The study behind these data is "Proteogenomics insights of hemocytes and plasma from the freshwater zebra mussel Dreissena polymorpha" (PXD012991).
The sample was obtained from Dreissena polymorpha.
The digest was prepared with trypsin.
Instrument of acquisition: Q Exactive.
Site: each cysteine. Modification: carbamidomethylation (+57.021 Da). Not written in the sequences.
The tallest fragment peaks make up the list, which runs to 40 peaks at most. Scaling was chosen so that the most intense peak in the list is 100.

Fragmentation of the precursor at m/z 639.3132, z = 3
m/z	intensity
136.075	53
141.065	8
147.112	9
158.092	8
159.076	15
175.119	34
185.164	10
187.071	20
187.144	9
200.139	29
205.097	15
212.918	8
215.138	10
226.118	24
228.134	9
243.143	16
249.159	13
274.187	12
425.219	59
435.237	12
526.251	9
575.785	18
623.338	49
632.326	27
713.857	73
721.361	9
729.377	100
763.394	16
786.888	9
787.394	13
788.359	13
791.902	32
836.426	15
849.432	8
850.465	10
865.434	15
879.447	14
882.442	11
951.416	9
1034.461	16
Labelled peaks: immonium Y = 136.075, y1-17 = 158.092, a2 = 159.076, y1 = 175.119, b2 = 187.071, int. FG = 205.097, y7^2 = 425.219, y3 = 435.237, y9^2 = 526.251, y10^2 = 575.785, y11^2 = 632.326, y12^2 = 713.857, y13^2 = 763.394, y14^2 = 791.902, y7 = 849.432, y9-17 = 1034.461
Candidate peptides:
- GEFGVYLVSDGSNRPYR, probability 99%
Theoretical neutral mass: 1914.9224 Da
Intensity explained: 50%
Taxon: Dreissena polymorpha
Precursor neutral mass: 1914.918 Da
Residues the ladder does not order: G1-E2, S9-D10, G11-R14, P15-Y16